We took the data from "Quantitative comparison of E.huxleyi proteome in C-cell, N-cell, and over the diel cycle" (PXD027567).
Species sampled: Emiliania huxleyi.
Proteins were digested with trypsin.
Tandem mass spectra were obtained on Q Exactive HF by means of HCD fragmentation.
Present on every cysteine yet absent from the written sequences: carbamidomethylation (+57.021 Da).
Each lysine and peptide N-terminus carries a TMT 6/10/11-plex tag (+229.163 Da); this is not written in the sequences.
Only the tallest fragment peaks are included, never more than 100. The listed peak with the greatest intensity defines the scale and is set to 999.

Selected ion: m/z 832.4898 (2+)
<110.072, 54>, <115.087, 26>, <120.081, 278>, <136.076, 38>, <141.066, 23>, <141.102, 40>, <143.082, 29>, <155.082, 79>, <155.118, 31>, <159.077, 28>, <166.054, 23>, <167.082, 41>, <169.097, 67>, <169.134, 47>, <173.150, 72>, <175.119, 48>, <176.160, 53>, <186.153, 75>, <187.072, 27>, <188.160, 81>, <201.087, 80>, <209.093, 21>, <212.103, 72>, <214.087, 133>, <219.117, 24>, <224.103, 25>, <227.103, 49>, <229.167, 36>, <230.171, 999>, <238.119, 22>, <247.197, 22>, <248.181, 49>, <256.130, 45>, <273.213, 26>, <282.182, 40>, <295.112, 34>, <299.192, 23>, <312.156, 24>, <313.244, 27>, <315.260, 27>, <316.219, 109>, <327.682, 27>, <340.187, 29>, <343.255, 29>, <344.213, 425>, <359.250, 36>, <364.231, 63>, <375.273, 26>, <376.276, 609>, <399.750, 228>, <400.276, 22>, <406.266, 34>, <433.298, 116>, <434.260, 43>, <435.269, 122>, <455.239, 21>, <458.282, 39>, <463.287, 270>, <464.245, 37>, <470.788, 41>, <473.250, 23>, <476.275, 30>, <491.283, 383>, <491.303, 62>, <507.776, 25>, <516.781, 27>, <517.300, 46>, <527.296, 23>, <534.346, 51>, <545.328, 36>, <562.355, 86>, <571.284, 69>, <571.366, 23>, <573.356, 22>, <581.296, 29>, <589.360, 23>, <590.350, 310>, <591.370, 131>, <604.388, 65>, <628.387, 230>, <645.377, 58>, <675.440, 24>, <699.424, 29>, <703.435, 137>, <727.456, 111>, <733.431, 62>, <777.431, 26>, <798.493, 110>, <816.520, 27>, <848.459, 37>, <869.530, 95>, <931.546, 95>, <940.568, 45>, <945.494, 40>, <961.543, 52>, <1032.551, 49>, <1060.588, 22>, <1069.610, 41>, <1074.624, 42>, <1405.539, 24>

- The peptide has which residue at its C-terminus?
  Lysine, K.

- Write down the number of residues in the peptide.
  The peptide is 10 residues long.

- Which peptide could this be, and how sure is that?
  {"NFVLLDELDK": "very high, 99%"}

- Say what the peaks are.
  [(230.171, "intact tag"), (376.276, "y1"), (344.213, "b1"), (491.283, "b2"), (590.350, "b3"), (120.081, "immonium F"), (463.287, "a2"), (703.435, "b4"), (316.219, "a1"), (931.546, "b6"), (562.355, "a3"), (604.388, "y3"), (491.303, "y2"), (733.431, "y4"), (961.543, "y6"), (1074.624, "y7"), (848.459, "y5"), (359.250, "y1-NH3"), (816.520, "b5"), (675.440, "a4"), (1060.588, "b7")]

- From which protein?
  UBC core domain-containing protein (EMIHUDRAFT_416247, R1E340), residues 14 to 23.

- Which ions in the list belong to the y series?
  y1, y2, y3, y4, y5, y6 and y7.